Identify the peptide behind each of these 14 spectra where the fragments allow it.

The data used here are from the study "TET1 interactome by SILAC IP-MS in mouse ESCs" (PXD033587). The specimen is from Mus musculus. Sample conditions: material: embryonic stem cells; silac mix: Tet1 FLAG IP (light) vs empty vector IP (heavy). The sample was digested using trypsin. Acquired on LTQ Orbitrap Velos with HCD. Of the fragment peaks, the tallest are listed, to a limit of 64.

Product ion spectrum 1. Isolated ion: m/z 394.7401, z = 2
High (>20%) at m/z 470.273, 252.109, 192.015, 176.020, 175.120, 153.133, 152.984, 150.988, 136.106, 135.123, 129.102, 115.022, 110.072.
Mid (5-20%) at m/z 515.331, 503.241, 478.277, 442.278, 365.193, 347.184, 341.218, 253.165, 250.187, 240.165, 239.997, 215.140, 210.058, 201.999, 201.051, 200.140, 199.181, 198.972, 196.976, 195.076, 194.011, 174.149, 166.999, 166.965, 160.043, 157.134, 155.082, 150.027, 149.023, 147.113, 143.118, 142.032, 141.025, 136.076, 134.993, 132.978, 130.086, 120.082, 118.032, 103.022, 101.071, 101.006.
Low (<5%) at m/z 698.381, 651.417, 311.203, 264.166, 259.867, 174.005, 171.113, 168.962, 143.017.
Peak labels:
153.133 → y1
240.165 → y2
311.203 → y3
651.417 → y6
252.109 → b2
365.193 → b3
478.277 → b4
135.123 → y1-H2O
136.106 → y1-NH3
347.184 → b3-H2O
341.218 → NLL internal
110.072 → imm. H
Top hit: HNLLASK(+6.02)
Confidence: 0.99
Modified residues: a heavy SILAC label on K7; Molecular formula: C28[13C]6H59N11O10; Matched intensity: 33%; Stretches of unproven order: none

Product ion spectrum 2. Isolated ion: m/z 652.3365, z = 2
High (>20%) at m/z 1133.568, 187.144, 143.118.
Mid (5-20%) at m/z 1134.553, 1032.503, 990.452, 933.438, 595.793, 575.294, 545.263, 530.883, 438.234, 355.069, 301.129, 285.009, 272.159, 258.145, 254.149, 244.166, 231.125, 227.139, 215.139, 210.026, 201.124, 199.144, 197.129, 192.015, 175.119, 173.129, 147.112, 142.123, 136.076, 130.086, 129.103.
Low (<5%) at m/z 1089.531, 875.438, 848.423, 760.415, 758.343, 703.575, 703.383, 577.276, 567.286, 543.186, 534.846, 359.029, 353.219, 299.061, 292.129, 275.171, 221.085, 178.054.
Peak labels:
147.112 → y1
275.171 → y2
438.234 → y3
575.294 → y4
703.383 → y5
875.438 → y6
1089.531 → y8
595.793 → y9 2+
215.139 → b2
129.103 → y1-H2O
130.086 → y1-NH3
258.145 → y2-NH3
197.129 → b2-H2O
848.423 → b7-H2O
187.144 → a2
136.076 → imm. Y
Top hit: ITVDD(+57.02)KHYQK
Confidence: 0.40
Not ruled out: ITVDDK(+57.02)HYQK, probability 0.25; (+57.02)-ITVDDKHYQK, probability 0.05
The fragments leave the site open.

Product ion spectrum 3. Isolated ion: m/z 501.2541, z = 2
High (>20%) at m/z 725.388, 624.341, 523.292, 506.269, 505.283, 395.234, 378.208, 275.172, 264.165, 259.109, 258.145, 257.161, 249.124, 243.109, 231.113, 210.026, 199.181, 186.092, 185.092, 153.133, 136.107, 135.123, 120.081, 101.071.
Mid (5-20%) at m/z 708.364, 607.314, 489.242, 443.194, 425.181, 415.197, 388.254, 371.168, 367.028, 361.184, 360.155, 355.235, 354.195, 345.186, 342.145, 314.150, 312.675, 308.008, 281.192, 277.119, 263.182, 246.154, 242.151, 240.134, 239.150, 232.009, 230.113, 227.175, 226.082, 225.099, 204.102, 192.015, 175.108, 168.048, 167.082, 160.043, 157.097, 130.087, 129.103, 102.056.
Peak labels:
153.133 → y1
281.192 → y2
395.234 → y3
523.292 → y4
624.341 → y5
312.675 → y5 2+
725.388 → y6
277.119 → b2
135.123 → y1-H2O
136.107 → y1-NH3
263.182 → y2-H2O
264.165 → y2-NH3
378.208 → y3-NH3
505.283 → y4-H2O
506.269 → y4-NH3
607.314 → y5-NH3
708.364 → y6-NH3
354.195 → y6-H2O 2+
259.109 → b2-H2O
360.155 → b3-H2O
102.056 → a1
249.124 → a2
230.113 → TQ internal
243.109 → QN internal
371.168 → QNQ internal
101.071 → imm. Q
120.081 → imm. F
Top hit: EFTTQNQK(+6.02)
Confidence: 0.99
Modified residues: a heavy SILAC label on K8; Molecular formula: C36[13C]6H66N12O16; Matched intensity: 55%; Stretches of unproven order: E1-F2

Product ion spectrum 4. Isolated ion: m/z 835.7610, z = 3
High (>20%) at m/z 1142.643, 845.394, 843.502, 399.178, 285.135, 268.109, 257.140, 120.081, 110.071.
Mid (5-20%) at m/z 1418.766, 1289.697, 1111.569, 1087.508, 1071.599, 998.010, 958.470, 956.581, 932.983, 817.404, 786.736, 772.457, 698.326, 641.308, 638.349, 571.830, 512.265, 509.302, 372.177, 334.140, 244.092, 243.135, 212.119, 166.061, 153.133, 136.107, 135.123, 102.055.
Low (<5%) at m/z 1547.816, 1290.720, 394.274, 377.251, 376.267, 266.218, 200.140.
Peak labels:
153.133 → y1
266.218 → y2
394.274 → y3
509.302 → y4
638.349 → y5
772.457 → y6
843.502 → y7
956.581 → y8
1071.599 → y9
1142.643 → y10
571.830 → y10 2+
1289.697 → y11
1418.766 → y12
1547.816 → y13
932.983 → y16 2+
786.736 → y20 3+
285.135 → b2
399.178 → b3
512.265 → b4
641.308 → b5
698.326 → b6
845.394 → b7
958.470 → b8
1087.508 → b9
135.123 → y1-H2O
136.107 → y1-NH3
376.267 → y3-H2O
377.251 → y3-NH3
257.140 → a2
817.404 → a7
243.135 → LE internal
244.092 → DQ internal
334.140 → EGF internal
372.177 → LEE internal
102.055 → imm. E
110.071 → imm. H
120.081 → imm. F
Top hit: FHNLEGFLEEFADIAK(+6.02)EDQIK(+6.02)
Confidence: 0.99
Modified residues: a heavy SILAC label on K16 and a heavy SILAC label on K21; Molecular formula: C102[13C]12H169N27O36; Matched intensity: 88%; Stretches of unproven order: none

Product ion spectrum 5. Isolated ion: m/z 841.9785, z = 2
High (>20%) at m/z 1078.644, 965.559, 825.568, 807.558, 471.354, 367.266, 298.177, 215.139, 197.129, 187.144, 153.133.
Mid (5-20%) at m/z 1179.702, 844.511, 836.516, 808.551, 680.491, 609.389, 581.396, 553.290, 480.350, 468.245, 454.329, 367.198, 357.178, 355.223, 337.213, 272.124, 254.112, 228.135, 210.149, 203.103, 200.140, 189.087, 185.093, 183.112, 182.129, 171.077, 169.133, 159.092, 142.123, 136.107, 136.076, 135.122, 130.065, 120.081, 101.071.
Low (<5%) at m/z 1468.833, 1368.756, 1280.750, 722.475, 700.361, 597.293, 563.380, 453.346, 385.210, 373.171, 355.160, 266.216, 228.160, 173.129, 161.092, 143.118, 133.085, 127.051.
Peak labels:
153.133 → y1
266.216 → y2
367.266 → y3
480.350 → y4
609.389 → y5
722.475 → y6
836.516 → y7
965.559 → y8
1078.644 → y9
1179.702 → y10
1280.750 → y11
1468.833 → y13
215.139 → b2
135.122 → y1-H2O
136.107 → y1-NH3
197.129 → b2-H2O
298.177 → b3-H2O
385.210 → b4-H2O
187.144 → a2
357.178 → IEN internal
Top hit: LTTSTTIENIEITIK(+6.02)
Confidence: 0.99
Modified residues: a heavy SILAC label on K15; Molecular formula: C67[13C]6H129N17O27; Matched intensity: 40%; Stretches of unproven order: L1-T2, T3-S4

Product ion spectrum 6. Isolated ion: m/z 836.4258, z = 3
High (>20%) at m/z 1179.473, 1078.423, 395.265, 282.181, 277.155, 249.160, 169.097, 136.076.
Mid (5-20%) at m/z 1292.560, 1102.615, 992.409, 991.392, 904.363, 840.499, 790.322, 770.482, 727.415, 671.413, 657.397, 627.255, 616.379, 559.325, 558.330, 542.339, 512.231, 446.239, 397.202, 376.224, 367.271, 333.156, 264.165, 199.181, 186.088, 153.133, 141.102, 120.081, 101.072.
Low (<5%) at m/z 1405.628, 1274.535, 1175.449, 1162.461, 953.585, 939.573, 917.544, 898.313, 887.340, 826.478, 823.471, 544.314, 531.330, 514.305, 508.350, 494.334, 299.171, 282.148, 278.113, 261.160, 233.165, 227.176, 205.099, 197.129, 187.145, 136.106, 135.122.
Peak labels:
153.133 → y1
397.202 → y3
512.231 → y4
627.255 → y5
790.322 → y6
904.363 → y7
991.392 → y8
1078.423 → y9
1179.473 → y10
1292.560 → y11
1405.628 → y12
277.155 → b2
376.224 → b3
544.314 → b5
657.397 → b6
770.482 → b7
917.544 → b8
135.122 → y1-H2O
136.106 → y1-NH3
264.165 → y2-H2O
887.340 → y7-NH3
1162.461 → y10-NH3
1274.535 → y11-H2O
249.160 → a2
141.102 → PA-CO internal
169.097 → PA internal
186.088 → GQ internal
197.129 → VP internal
199.181 → LI-CO internal
205.099 → FG internal
227.176 → LI internal
233.165 → IF-CO internal
261.160 → IF internal
278.113 → NY internal
282.181 → PAL internal
299.171 → GQL internal
333.156 → FGQ internal
395.265 → PALI internal
446.239 → IFGQ internal
101.072 → imm. Q
120.081 → imm. F
136.076 → imm. Y
Top hit: IYVPALIFGQLLTSSNYDDDEK(+6.02)
Confidence: 0.99
Modified residues: a heavy SILAC label on K22; Molecular formula: C108[13C]6H173N25O38; Matched intensity: 82%; Stretches of unproven order: I1-Y2, P4-A5, G9-Q10, D20-E21

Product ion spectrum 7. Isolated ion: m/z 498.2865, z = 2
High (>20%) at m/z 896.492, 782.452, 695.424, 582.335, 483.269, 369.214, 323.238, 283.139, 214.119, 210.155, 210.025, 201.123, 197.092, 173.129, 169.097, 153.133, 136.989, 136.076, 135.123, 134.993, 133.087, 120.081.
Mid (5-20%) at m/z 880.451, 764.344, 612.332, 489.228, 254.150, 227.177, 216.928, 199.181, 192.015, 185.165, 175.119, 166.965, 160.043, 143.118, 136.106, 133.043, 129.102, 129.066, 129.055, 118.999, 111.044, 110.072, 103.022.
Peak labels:
153.133 → y1
210.155 → y2
323.238 → y3
483.269 → y4
582.335 → y5
695.424 → y6
782.452 → y7
896.492 → y8
214.119 → b2
135.123 → y1-H2O
136.106 → y1-NH3
197.092 → b2-NH3
283.139 → b3-H2O
133.043 → imm. C(cam)
Top hit: VNSLVC(+57.02)LGK(+6.02)
Confidence: 0.99
Modified residues: carbamidomethylation on C6 and a heavy SILAC label on K9; Molecular formula: C36[13C]6H76N12O13S; Matched intensity: 44%; Stretches of unproven order: none

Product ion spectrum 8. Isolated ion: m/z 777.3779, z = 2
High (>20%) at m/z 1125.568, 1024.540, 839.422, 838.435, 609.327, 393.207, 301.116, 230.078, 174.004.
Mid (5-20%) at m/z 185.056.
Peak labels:
609.327 → y5
838.435 → y7
1024.540 → y9
1125.568 → y10
230.078 → b2
301.116 → b3
393.207 → y3-NH3
Top hit: DNAQTSVTQAQQEK(+6.02)
Confidence: 0.90
Modified residues: a heavy SILAC label on K14; Molecular formula: C55[13C]6H102N20O27; Matched intensity: 76%; Stretches of unproven order: D1-N2, S6-V7, T8-Q9, A10-K14

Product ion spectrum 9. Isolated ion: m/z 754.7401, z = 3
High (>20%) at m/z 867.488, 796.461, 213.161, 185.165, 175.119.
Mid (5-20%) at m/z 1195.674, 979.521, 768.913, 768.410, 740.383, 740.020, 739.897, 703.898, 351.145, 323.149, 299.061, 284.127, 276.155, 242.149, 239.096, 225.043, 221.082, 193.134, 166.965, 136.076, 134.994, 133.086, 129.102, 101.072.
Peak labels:
796.461 → y7
1195.674 → y11
739.897 → y14 2+
768.410 → y15 2+
213.161 → b2
185.165 → a2
242.149 → LQ internal
284.127 → PAD internal
101.072 → imm. Q
768.913 → y15 2+ iso1
Top hit: VILQDSAGPADSLQAPPK(+6.02)GEEK(+6.02)
Confidence: 0.90
Modified residues: a heavy SILAC label on K18 and a heavy SILAC label on K22; Molecular formula: C85[13C]12H160N26O35; Matched intensity: 57%; Stretches of unproven order: V1-I2, L3-A7, P9-D11, S12-A15, P16-K22

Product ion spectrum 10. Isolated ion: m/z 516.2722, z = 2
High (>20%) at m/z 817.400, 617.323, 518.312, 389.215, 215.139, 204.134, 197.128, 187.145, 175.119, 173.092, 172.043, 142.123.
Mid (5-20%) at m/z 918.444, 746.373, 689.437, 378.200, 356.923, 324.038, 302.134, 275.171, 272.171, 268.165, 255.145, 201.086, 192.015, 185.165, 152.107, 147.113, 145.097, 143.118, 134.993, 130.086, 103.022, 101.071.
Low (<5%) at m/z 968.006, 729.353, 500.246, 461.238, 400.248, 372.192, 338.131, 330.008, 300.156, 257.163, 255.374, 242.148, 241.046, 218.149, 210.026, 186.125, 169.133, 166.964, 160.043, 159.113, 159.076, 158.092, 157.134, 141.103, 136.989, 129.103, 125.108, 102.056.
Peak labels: none
Top hit: no confident match

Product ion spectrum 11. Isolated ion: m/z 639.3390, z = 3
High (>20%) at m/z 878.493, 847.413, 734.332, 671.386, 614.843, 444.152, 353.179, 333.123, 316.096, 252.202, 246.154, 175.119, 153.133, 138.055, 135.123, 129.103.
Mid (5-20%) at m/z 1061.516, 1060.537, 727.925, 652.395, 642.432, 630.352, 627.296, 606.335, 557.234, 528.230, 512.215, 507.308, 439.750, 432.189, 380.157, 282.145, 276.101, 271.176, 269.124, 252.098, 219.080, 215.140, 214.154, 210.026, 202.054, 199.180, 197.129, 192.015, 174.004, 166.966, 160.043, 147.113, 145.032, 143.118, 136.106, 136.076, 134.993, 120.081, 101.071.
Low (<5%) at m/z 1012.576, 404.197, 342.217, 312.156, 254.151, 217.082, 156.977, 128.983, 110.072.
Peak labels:
153.133 → y1
252.202 → y2
652.395 → y6
878.493 → y8
439.750 → y8 2+
614.843 → y11 2+
671.386 → y12 2+
727.925 → y13 2+
135.123 → y1-H2O
136.106 → y1-NH3
606.335 → y11-NH3 2+
316.096 → b3-H2O
444.152 → b4-H2O
557.234 → b5-H2O
333.123 → GM(+15.99)Q internal
528.230 → PETEA internal
627.296 → PETEAV internal
101.071 → imm. Q
Top hit: EGM(+15.99)QLISEK(+6.02)PETEAVVK(+6.02)
Confidence: 0.90
Modified residues: oxidation on M3, a heavy SILAC label on K9 and a heavy SILAC label on K17; Molecular formula: C69[13C]12H138N20O30S; Matched intensity: 46%; Stretches of unproven order: E1-Q4, S7-K9, P10-E11, T12-V15

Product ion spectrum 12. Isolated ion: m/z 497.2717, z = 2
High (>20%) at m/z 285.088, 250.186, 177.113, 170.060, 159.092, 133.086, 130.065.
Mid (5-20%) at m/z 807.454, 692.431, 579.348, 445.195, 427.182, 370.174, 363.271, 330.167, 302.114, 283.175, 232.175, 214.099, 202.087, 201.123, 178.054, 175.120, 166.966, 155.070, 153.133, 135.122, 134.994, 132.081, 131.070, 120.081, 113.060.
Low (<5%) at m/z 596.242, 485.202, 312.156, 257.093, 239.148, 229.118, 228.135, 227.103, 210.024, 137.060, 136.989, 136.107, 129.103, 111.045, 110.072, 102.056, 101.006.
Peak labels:
153.133 → y1
250.186 → y2
363.271 → y3
579.348 → y5
692.431 → y6
807.454 → y7
302.114 → b2
135.122 → y1-H2O
136.107 → y1-NH3
232.175 → y2-H2O
312.156 → LSE-H2O internal
330.167 → LSE internal
445.195 → DLSE internal
102.056 → imm. E
159.092 → imm. W
Top hit: WDLSELPK(+6.02)
Confidence: 0.99
Modified residues: a heavy SILAC label on K8; Molecular formula: C40[13C]6H70N10O14; Matched intensity: 40%; Stretches of unproven order: S4-E5

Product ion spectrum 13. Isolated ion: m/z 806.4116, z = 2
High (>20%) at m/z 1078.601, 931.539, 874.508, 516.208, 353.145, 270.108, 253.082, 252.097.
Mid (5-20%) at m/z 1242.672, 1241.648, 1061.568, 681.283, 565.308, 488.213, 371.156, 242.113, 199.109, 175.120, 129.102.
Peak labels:
175.120 → y1
565.308 → y4
874.508 → y7
931.539 → y8
1078.601 → y9
1241.648 → y10
270.108 → b2
371.156 → b3
681.283 → b5
1061.568 → y9-NH3
252.097 → b2-H2O
353.145 → b3-H2O
516.208 → b4-H2O
242.113 → a2
199.109 → PT internal
Top hit: (+57.02)-DPTYFGPVLNYLR
Confidence: 0.55
Not ruled out: D(+57.02)PTYFGPVLNYLR, probability 0.15
The fragments leave the site open.

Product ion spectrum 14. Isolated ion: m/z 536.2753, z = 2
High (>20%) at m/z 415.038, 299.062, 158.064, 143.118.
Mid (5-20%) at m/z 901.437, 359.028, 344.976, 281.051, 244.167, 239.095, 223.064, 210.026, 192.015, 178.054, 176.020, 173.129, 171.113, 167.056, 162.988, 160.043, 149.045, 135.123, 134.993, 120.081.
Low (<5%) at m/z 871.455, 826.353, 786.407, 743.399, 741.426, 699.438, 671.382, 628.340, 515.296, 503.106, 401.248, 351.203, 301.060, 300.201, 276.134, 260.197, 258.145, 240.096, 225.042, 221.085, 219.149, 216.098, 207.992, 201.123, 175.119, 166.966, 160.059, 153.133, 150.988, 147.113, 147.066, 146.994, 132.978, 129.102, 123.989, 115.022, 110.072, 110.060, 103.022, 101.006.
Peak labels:
153.133 → y1
300.201 → y2
401.248 → y3
515.296 → y4
671.382 → y6
786.407 → y7
901.437 → y8
171.113 → b2
135.123 → y1-H2O
143.118 → a2
258.145 → a3
120.081 → imm. F
Top hit: AVDDGVNTFK(+6.02)
Confidence: 0.90
Modified residues: a heavy SILAC label on K10; Molecular formula: C40[13C]6H72N12O17; Matched intensity: 17%; Stretches of unproven order: A1-V2, G5-V6